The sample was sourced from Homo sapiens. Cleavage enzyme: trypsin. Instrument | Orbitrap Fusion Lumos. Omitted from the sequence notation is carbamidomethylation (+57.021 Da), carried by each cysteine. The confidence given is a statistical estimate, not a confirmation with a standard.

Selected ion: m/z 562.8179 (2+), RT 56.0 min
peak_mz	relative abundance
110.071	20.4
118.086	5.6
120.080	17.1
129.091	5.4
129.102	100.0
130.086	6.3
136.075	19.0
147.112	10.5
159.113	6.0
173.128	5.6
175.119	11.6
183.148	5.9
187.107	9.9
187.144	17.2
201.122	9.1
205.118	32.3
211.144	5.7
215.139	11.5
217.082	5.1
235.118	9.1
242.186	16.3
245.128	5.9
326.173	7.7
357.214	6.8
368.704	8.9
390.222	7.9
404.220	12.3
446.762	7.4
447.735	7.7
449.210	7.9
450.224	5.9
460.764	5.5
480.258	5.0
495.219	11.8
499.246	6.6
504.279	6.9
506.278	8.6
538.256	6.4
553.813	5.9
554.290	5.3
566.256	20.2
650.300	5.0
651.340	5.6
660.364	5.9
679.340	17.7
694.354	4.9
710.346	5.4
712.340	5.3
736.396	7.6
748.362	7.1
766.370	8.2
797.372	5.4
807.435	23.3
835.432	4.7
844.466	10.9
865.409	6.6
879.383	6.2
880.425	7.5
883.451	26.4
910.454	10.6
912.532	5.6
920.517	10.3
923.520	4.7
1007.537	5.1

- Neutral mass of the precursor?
  Neutral mass: 1123.621 Da; formula: (m/z − 1.00728) × 2.

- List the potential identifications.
  1. LKDIEHALSV [very strong, 99%]

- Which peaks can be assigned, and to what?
    118.09 y1
  205.12 y2
  883.45 y8
  506.28 y9(2+)
  242.19 b2
  357.21 b3
  736.40 b6
  368.70 b6(2+)
  807.44 b7
  404.22 b7(2+)
  920.52 b8
  460.76 b8(2+)
  504.28 b9(2+)
  187.11 y2-H2O
  553.81 prec-H2O(2+)
  495.22 internal DIEH
  110.07 imm(H)